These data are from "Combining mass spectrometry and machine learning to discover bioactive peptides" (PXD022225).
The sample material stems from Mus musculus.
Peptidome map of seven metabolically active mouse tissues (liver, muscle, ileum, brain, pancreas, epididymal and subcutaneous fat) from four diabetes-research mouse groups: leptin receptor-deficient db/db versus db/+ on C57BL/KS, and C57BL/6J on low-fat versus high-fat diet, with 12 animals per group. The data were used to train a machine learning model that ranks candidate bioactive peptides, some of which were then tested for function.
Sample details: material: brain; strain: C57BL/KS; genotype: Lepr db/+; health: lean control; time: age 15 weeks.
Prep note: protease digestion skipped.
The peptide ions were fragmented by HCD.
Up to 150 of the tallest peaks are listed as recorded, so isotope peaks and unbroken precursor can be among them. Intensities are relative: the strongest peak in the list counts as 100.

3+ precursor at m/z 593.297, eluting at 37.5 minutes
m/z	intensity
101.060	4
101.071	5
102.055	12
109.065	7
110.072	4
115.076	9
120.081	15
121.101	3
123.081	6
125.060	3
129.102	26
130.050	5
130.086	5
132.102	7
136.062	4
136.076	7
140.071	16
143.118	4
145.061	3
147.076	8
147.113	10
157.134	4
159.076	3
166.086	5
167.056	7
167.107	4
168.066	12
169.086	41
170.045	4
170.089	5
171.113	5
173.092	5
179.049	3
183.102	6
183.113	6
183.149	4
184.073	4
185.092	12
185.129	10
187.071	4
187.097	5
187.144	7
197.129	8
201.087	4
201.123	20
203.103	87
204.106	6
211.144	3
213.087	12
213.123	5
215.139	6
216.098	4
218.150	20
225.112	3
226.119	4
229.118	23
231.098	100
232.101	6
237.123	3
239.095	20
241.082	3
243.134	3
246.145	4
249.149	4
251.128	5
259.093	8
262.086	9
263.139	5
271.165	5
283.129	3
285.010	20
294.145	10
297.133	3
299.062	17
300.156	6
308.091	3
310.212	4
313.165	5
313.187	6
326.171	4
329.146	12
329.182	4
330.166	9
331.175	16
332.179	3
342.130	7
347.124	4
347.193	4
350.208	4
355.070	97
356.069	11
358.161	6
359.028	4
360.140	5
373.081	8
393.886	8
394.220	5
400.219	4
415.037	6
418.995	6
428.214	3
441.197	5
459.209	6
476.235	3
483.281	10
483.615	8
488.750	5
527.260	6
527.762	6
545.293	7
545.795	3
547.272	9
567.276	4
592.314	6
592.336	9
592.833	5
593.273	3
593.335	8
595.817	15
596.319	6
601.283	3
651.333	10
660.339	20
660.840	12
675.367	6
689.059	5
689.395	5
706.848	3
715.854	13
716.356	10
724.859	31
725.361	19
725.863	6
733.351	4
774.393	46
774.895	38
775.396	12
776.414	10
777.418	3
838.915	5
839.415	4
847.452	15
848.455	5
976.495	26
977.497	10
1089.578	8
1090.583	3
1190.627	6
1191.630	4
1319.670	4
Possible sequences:
#1 TEVEETIEATKAEEAK, probability 99%
Mods: none | Chemical formula: C74H124N18O32 | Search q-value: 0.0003 | Protein match: Neurofilament light polypeptide (Nefl, P08551) | Stretches of unproven order: none
Labelled peaks: b2 = 231.098 | a2 = 203.103 | y14++ = 774.393 | y14++ isotope = 774.895 | y13++ = 724.859 | y9 = 976.495 | y1-H2O = 129.102 | internal EV = 229.118 | y12++ = 660.339 | y2 = 218.150 | y2-NH3 = 201.123 | y13++ isotope = 725.361 | y8 = 847.452 | y11++ = 595.817 | y13-H2O++ = 715.854 | y14++ 2nd isotope = 775.396 | b2-H2O = 213.087 | y12++ isotope = 660.840 | imm E = 102.055 | y7 = 776.414 | y1 = 147.113 | y13-H2O++ isotope = 716.356 | y12-H2O++ = 651.333 | y9 isotope = 977.497 | b3 = 330.166 | y5 = 547.272 | internal TI-H2O = 197.129 | internal EE = 259.093 | y10 = 1089.578 | y10++ = 545.293 | internal EET-H2O = 342.130 | internal TI-CO = 187.144 | b4 = 459.209 | a2 isotope = 204.106 | b2 isotope = 232.101 | y13++ 2nd isotope = 725.863 | y11++ isotope = 596.319 | internal EVE = 358.161 | y6 = 675.367 | internal TI = 215.139 | y11 = 1190.627 | y9++ = 488.750 | y1-NH3 = 130.086 | y8 isotope = 848.455 | b4-H2O = 441.197 | internal AT = 173.092 | y15++ = 838.915 | internal EET = 360.140 | y11 isotope = 1191.630 | y15++ isotope = 839.415 | y12 = 1319.670 | internal EA = 201.087 | y3 = 347.193 | y3-H2O = 329.182 | y7 isotope = 777.418 | internal IE = 243.134 | y4 = 476.235 | internal EE-H2O = 241.082 | y10 isotope = 1090.583 | y10++ isotope = 545.795